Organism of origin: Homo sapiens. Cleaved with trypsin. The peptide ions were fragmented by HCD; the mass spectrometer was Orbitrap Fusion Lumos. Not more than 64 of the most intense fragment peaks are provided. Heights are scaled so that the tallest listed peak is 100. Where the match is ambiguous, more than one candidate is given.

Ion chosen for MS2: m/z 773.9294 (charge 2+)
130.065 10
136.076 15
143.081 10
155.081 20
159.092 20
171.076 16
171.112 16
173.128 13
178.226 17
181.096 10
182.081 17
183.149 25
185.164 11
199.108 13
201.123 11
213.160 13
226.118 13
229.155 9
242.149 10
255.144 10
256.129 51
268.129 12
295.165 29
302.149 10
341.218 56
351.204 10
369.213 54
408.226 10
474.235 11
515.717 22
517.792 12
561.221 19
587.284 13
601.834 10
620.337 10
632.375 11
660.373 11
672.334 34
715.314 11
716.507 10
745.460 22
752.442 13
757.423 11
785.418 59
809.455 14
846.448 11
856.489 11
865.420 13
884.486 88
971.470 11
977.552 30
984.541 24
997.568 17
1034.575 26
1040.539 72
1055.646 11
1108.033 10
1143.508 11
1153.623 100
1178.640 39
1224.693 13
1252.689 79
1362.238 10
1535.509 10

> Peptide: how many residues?
The peptide has 15 residues.

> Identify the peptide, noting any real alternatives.
TGPLPPGPPPEIVIY
Certainty: 98%

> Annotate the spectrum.
b12 = 1153.623 | b13 = 1252.689 | b11 = 1040.539 | a4 = 341.218 | b4 = 369.213 | b3 = 256.129 | y11 = 1178.640 | y2 = 295.165 | y9 = 984.541 | y1 = 182.081 | imm. Y = 136.076 | a13 = 1224.693 | b4-H2O = 351.204 | b7 = 620.337

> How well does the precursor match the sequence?
The calculated m/z equals 773.9294; accordingly, the error equals 0.0 ppm.